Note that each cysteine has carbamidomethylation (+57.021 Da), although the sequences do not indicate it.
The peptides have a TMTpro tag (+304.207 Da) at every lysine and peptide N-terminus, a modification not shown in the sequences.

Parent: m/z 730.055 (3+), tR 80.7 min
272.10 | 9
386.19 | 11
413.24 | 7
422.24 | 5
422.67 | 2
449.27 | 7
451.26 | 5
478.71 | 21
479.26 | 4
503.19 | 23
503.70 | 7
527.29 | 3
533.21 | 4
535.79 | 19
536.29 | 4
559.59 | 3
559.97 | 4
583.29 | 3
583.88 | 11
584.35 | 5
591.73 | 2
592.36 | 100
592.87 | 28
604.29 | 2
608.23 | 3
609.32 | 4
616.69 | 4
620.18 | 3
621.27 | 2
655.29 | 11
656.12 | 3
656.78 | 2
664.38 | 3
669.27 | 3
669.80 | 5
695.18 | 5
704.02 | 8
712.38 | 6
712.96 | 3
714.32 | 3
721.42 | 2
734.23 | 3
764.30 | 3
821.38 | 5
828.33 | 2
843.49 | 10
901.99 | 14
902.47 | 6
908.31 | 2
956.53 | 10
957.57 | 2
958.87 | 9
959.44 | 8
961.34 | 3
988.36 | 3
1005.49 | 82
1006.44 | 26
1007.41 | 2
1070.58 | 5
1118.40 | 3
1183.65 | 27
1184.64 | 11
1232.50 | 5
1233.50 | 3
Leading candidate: GSPPSLINLPSGCAFNPR
Assignment confidence: secure
Modified residues: only the fixed ones | Intensity explained: 73% | Cleavages seen: 12 of 17 | Organism: Streptomyces formicae
Ion assignments: 272.10 [y2] | 386.19 [y3] | 449.27 [b2] | 478.71 [b7(2+)] | 503.19 [y9(2+)] | 533.21 [y4] | 535.79 [b8(2+)] | 559.97 [y10(2+)] | 592.36 [b9(2+)] | 604.29 [y5] | 616.69 [y11(2+)] | 704.02 [b12-18(2+)] | 712.38 [b5-18] | 712.96 [b12(2+)] | 764.30 [y6] | 821.38 [y7] | 843.49 [b6] | 901.99 [b15(2+)] | 908.31 [y8] | 956.53 [b7] | 957.57 [b7 13C] | 958.87 [b16(2+)] | 988.36 [y9-17] | 1005.49 [y9] | 1006.44 [y9 13C] | 1070.58 [b8] | 1183.65 [b9] | 1184.64 [b9 13C] | 1232.50 [y11] | 1233.50 [y11 13C]

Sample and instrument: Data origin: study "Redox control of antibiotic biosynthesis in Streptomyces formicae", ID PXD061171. The origin of the sample is Streptomyces formicae. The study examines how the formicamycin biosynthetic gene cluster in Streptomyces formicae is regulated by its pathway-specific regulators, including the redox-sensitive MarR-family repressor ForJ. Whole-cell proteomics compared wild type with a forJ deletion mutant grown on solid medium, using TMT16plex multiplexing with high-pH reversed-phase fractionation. Experimental condition: material: whole-cell biomass; medium: SFM agar; time: 5 days growth. The peptides result from digestion with trypsin. MS instrument: Orbitrap Eclipse | fragmentation: CID. Fragment m/z values are accurate only to about 0.5.